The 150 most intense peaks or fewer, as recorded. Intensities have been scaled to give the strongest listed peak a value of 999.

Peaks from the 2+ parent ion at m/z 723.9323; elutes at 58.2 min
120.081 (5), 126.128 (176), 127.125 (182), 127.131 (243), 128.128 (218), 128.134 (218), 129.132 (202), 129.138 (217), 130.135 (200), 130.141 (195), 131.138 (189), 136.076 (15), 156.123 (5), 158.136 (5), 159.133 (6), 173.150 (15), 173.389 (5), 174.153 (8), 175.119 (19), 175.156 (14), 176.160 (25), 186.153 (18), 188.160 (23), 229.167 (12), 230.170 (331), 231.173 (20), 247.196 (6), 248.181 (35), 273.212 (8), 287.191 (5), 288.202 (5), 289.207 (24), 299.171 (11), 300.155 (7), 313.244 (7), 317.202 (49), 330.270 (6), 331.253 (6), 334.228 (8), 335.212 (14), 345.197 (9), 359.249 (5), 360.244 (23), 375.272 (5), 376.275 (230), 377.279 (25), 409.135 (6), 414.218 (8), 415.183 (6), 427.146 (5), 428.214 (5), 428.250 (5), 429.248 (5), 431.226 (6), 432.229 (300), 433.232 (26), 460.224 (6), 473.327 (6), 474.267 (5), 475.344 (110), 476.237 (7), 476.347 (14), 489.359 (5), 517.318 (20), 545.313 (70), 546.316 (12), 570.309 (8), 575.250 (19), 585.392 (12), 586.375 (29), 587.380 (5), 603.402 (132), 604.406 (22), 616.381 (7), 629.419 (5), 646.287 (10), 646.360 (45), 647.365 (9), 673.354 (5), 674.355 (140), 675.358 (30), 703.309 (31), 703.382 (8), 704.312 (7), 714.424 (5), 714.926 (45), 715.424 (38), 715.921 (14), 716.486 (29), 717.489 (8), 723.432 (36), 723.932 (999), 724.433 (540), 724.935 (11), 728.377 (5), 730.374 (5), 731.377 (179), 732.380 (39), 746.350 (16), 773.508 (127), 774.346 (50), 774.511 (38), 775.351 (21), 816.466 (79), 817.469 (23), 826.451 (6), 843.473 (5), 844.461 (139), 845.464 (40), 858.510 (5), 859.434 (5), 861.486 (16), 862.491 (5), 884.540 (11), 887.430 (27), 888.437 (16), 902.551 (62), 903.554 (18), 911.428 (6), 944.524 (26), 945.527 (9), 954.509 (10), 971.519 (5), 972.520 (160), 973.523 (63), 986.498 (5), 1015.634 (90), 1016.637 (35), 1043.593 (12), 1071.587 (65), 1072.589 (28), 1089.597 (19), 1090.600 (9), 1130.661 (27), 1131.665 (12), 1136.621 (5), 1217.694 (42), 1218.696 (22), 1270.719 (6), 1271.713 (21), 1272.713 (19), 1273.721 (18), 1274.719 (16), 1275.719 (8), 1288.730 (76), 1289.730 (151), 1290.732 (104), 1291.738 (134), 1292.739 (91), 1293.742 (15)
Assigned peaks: 376.275 [y1] | 475.344 [y2] | 603.402 [y3] | 716.486 [y4] | 773.508 [y5] | 902.551 [y6] | 1015.634 [y7] | 1130.661 [y8] | 317.202 [b1] | 432.229 [b2] | 545.313 [b3] | 674.355 [b4] | 731.377 [b5] | 844.461 [b6] | 972.520 [b7] | 1071.587 [b8] | 359.249 [y1-NH3] | 585.392 [y3-H2O] | 586.375 [y3-NH3] | 884.540 [y6-H2O] | 414.218 [b2-H2O] | 826.451 [b6-H2O] | 954.509 [b7-H2O] | 289.207 [a1] | 517.318 [a3] | 646.360 [a4] | 703.382 [a5] | 816.466 [a6] | 944.524 [a7] | 1043.593 [a8] | 714.926 [precursor-H2O^2] | 723.932 [precursor^2] | 299.171 [internal GIQ] | 300.155 [internal LEG] | 415.183 [internal DLEG] | 428.214 [internal EGIQ] | 230.170 [tag ion] | 126.128 [tag reporter] | 127.125 [tag reporter] | 127.131 [tag reporter] | 128.128 [tag reporter] | 128.134 [tag reporter] | 129.132 [tag reporter] | 129.138 [tag reporter] | 130.135 [tag reporter] | 130.141 [tag reporter] | 131.138 [tag reporter] | 231.173 [tag ion isotope] | 377.279 [y1 isotope] | 433.232 [b2 isotope] | 476.347 [y2 isotope] | 546.316 [b3 isotope] | 587.380 [y3-NH3 isotope] | 604.406 [y3 isotope] | 647.365 [a4 isotope] | 675.358 [b4 isotope] | 715.424 [precursor-H2O^2 isotope] | 715.921 [precursor-H2O^2 2nd isotope] | 717.489 [y4 isotope] | 724.433 [precursor^2 isotope] | 724.935 [precursor^2 2nd isotope] | 732.380 [b5 isotope] | 774.511 [y5 isotope] | 817.469 [a6 isotope] | 845.464 [b6 isotope] | 903.554 [y6 isotope] | 945.527 [a7 isotope] | 973.523 [b7 isotope] | 1016.637 [y7 isotope] | 1072.589 [b8 isotope] | 1131.665 [y8 isotope]
Sequence: [+229.1629]-SDLEGIQVK[+229.1629], 99%
Intensity explained: 82%; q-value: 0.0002; Measured neutral mass: 1445.850 Da; Residues the ladder does not order: none

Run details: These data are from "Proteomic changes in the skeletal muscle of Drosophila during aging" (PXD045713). In terms of species, the sample is from Drosophila melanogaster. The sample: run type: fraction series; strain: w1118; material: thorax (skeletal muscle), male; mixed conditions: age 1 week and 8 weeks; fraction: 12. Digestion enzyme: trypsin. Instrument used: Orbitrap Fusion. Fragmentation used: HCD.